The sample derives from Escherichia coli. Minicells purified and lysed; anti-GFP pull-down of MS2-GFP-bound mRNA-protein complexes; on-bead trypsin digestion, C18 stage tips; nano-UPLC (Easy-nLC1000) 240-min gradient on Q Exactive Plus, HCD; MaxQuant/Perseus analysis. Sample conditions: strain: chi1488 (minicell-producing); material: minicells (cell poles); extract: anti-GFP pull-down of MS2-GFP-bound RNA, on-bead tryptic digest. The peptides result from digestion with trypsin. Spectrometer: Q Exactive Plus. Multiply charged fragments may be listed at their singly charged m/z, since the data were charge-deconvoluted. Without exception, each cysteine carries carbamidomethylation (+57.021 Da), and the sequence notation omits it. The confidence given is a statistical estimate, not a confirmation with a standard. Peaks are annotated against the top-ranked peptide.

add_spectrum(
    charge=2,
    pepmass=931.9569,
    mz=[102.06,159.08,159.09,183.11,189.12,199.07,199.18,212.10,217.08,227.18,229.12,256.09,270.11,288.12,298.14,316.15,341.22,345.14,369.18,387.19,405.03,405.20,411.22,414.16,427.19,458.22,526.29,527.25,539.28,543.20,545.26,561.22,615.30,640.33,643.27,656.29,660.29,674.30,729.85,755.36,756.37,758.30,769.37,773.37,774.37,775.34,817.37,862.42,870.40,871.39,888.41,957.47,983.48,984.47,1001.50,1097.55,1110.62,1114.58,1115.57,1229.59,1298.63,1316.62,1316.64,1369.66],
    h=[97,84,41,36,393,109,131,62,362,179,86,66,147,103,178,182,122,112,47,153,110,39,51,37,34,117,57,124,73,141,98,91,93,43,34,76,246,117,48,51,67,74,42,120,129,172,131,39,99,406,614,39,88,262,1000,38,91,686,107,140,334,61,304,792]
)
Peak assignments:
189.12: y2 +VA
405.20: y4 +SE
862.42: y9
227.18: b2 +LL
341.22: b3 +N
817.37: b7
888.41: b8 +A
1001.50: b9 +L
1114.58: b10 +L
1316.64: b12 +DS
387.19: y4-H2O
458.22: y5-H2O
411.22: b4-NH3
539.28: b5-H2O
870.40: b8-H2O
871.39: b8-NH3
983.48: b9-H2O
984.47: b9-NH3
1097.55: b10-NH3
1298.63: b12-H2O
1369.66: b13-H2O
199.18: a2
159.08: internal SA
199.07: internal SE-H2O
217.08: internal SE
229.12: internal LD
270.11: internal ASE-H2O
288.12: internal ASE
298.14: internal LDS-H2O
316.15: internal LDS
345.14: internal DSAA
102.06: E immonium
Top hit: LLNSEEMALLDSAASEVA
Confidence: firm, 99%
PTMs: none
Formula: C78H131N19O31S
Calculated monoisotopic mass: 1861.8979 Da
Precursor mass error: +0.7 ppm
Intensity explained: 74%
Bond coverage: 9 of 17
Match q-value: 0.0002
Protein match: Chemotaxis protein CheW (cheW, P0A966)
Observed mass: 1861.899 Da
Stretches of unproven order: S4-M7, D11-S12, S15-E16, V17-A18